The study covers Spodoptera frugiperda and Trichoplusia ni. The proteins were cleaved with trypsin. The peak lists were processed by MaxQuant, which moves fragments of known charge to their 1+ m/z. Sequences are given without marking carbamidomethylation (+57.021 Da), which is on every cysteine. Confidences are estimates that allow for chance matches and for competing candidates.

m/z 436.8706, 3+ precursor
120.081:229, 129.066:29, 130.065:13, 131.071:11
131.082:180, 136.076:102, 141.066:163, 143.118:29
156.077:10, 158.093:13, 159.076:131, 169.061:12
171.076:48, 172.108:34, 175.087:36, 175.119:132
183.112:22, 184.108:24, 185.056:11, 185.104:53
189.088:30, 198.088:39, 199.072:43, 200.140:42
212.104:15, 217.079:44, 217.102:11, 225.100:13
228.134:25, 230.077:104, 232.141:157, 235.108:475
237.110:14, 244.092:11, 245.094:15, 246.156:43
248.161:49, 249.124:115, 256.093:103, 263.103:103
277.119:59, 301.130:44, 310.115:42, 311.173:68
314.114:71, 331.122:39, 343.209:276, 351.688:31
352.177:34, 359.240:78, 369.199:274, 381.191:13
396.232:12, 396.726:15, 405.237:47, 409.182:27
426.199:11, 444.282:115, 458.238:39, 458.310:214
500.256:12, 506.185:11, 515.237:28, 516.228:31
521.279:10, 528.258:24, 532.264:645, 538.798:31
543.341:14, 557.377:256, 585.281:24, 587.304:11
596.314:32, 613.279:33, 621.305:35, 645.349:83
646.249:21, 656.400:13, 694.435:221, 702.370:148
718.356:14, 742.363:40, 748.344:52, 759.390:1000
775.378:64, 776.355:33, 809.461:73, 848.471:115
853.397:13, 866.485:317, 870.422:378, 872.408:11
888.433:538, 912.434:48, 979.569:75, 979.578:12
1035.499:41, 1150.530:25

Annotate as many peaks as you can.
[(120.081, "Imm-F"), (131.082, "a2"), (136.076, "Imm-Y"), (141.066, "b2-H2O"), (158.093, "y1-NH3"), (159.076, "b2"), (175.119, "y1"), (185.104, "y3++"), (228.134, "internal GGI"), (232.141, "y2"), (235.108, "internal DF-CO"), (244.092, "internal EGG"), (249.124, "internal FE-CO"), (256.093, "b3-H2O"), (263.103, "internal DF"), (277.119, "internal FE"), (301.130, "internal YH"), (351.688, "y6++"), (352.177, "y3-NH3"), (369.199, "y3"), (515.237, "y4-NH3"), (532.264, "y4"), (645.349, "y5"), (646.249, "b7-H2O"), (702.370, "y6"), (742.363, "y7-NH3"), (759.390, "y7"), (870.422, "y8-H2O"), (888.433, "y8"), (1035.499, "y9"), (1150.530, "y10")]

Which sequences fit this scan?
GTDFEGGIYHGR (confidence 99%)

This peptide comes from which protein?
SFRICE_007852 (LOC118275427, A0A2H1WTB4, Spodoptera frugiperda), residues 53 to 64; the same sequence is also encoded elsewhere (other genes: 1).

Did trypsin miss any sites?
No missed sites.

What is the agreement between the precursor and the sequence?
The theoretical value, m/z 436.8704, yields a relative error of +0.4 ppm.